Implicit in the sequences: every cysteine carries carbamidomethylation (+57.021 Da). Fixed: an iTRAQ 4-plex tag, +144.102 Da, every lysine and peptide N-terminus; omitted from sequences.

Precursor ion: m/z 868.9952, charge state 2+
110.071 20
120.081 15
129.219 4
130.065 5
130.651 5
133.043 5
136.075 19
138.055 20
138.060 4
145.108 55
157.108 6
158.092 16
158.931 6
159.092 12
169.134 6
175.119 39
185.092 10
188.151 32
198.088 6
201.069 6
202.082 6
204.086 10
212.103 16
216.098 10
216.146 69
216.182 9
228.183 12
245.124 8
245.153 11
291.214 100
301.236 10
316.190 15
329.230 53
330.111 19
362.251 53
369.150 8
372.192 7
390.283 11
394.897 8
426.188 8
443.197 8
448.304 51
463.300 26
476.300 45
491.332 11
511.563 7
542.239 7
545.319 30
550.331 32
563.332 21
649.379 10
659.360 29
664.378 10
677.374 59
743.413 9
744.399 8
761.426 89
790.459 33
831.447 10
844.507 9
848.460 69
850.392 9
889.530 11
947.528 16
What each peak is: {"y1 +K": 291.214, "y2 +A": 362.251, "y3 +T": 463.300, "y4 +S": 550.331, "y5 +N": 664.378, "y6 +P": 761.426, "y7 +S": 848.460, "y8 +V": 947.528, "b1 +A": 216.146, "b2 +L": 329.230, "b3 +F": 476.300, "b4 +S": 563.332, "b5 +N": 677.374, "b6 +L": 790.459, "b7 +V": 889.530, "y6-H2O": 743.413, "y6-NH3": 744.399, "b4-H2O": 545.319, "b5-H2O": 659.360, "a1": 188.151, "a2": 301.236, "a3": 448.304, "a5": 649.379, "internal-SP": 185.092, "internal-SN": 202.082, "internal-PN": 212.103, "immonium F": 120.081, "cleaved tag": 145.108}
Call: ALFSNLVSPNSTAK (confidence 99%)
Error: +2.7 ppm
Matched intensity: 72%
Bonds covered: 13 of 13
Protein: Leucine-rich repeat-containing protein 18 (Lrrc18, Q9CQ07)
Location: 235-248
Species: Mus musculus
Observed mass: 1735.976 Da

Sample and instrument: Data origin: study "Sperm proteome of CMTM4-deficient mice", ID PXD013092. Sample origin: Mus musculus. The sample: material: sperm; itraq mix: Cmtm4 knockout and wild type. Digestion enzyme: trypsin. MS/MS acquired on Q Exactive.